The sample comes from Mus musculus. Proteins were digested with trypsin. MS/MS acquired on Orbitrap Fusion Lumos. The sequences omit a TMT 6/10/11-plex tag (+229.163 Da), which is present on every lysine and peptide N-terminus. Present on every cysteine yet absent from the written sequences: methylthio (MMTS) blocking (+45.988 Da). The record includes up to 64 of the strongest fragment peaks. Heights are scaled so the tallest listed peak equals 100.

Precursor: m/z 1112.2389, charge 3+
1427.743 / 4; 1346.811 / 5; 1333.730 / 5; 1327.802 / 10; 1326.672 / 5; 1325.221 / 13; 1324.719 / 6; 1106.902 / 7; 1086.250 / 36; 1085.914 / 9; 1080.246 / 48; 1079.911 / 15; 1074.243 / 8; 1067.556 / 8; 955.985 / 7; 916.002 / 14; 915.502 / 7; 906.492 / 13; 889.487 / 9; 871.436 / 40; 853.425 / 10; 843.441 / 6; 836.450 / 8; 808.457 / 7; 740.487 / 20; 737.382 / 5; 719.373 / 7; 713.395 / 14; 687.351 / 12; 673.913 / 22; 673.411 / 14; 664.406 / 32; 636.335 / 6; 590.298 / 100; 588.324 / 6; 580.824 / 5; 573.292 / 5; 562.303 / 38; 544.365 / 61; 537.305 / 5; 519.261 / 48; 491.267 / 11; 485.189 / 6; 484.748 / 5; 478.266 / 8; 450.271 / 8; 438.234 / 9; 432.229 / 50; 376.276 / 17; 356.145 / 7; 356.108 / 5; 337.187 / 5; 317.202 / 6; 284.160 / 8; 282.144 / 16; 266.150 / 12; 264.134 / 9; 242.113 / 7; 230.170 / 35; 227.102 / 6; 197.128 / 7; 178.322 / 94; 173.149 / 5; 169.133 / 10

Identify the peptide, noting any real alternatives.
1. SDSAPPSPVSATVPEEEPPAPRS[Phospho]PVPAK - 0.99

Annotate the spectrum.
  169.133 internal-PV-28
  197.128 internal-PV
  227.102 internal-PE
  230.170 intact tag
  264.134 internal-PPS-18
  266.150 internal-APP
  282.144 internal-PPS
  284.160 internal-SPV
  317.202 b1
  356.145 internal-PEE
  376.276 y1
  432.229 b2
  478.266 internal-PPSPV
  485.189 internal-PEEE
  491.267 a3
  519.261 b3
  544.365 y3
  562.303 a4
  580.824 y8(2+)
  590.298 b4
  664.406 y11-98(2+)
  687.351 b5
  713.395 y11(2+)
  740.487 y5
  843.441 a7
  853.425 b7-18
  871.436 b7
  906.492 y15-98(2+)
  1067.556 b9
  1326.672 b12
  1327.802 y11-98

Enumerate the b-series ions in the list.
b1, b2, b3, b4, b5, b7, b9 and b12.